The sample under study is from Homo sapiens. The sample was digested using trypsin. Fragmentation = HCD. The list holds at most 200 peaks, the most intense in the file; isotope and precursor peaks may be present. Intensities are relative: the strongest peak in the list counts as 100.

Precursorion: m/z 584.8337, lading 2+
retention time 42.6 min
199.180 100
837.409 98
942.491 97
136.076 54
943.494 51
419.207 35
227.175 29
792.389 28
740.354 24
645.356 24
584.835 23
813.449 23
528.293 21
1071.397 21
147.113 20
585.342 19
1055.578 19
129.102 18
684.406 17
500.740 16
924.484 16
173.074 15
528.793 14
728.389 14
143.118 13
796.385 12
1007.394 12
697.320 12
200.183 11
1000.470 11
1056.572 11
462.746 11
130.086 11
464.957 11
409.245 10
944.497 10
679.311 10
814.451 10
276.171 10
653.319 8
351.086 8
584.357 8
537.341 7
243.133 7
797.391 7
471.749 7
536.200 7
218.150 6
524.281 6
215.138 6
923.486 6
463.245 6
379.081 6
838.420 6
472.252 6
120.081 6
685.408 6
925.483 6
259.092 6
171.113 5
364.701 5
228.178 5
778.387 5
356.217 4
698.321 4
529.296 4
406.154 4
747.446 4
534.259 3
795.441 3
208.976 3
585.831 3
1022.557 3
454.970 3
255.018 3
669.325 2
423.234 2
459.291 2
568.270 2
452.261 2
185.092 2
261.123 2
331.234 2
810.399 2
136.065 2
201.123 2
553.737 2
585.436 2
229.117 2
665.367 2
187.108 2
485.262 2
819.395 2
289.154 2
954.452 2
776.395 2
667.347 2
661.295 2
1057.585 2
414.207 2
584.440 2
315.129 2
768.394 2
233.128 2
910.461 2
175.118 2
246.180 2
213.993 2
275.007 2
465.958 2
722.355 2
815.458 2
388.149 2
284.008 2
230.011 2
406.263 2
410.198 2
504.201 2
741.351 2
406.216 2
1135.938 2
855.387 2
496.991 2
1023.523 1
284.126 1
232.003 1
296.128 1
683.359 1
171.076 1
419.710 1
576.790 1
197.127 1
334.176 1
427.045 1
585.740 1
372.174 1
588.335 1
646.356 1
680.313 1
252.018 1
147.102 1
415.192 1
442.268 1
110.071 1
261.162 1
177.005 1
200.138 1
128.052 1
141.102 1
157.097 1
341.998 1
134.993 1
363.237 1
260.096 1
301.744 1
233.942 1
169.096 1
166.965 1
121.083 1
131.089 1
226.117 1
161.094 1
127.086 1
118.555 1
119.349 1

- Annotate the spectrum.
  147.11 y1 | 246.18 y2 | 409.25 y3 | 537.34 y4 | 684.41 y5 | 813.45 y6 | 942.49 y7 | 471.75 y7 2+ | 1055.58 y8 | 528.29 y8 2+ | 227.18 b2 | 356.22 b3 | 485.26 b4 | 923.49 b7 | 1022.56 b8 | 129.10 y1-H2O | 130.09 y1-NH3 | 795.44 y6-H2O | 924.48 y7-H2O | 462.75 y7-H2O 2+ | 199.18 a2 | 584.84 precursor 2+ | 215.14 internal-IE-CO | 243.13 internal-IE | 259.09 internal-EE | 276.17 internal-FK | 372.17 internal-IEE | 534.26 internal-EEFK | 120.08 imm F | 136.08 imm Y | 121.08 imm F M+1 | 131.09 y1-NH3 M+1 | 200.18 a2 M+1 | 228.18 b2 M+1 | 260.10 internal-EE M+1 | 463.25 y7-H2O 2+ M+1 | 472.25 y7 2+ M+1 | 528.79 y8 2+ M+1 | 529.30 y8 2+ M+2 | 585.34 precursor 2+ M+1 | 685.41 y5 M+1 | 814.45 y6 M+1 | 815.46 y6 M+2 | 925.48 y7-H2O M+1 | 943.49 y7 M+1 | 944.50 y7 M+2 | 1056.57 y8 M+1 | 1057.59 y8 M+2

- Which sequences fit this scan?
  IIEEFKYVK - firm, 99%

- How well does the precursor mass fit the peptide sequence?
  Expected m/z 584.8343; deviation -1.0 ppm.

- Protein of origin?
  Cytochrome P450 2U1 (CYP2U1, Q7Z449), residues 199 to 207.

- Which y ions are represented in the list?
  y1, y2, y3, y4, y5, y6, y7 and y8.

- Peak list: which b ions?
  b2, b3, b4, b7 and b8.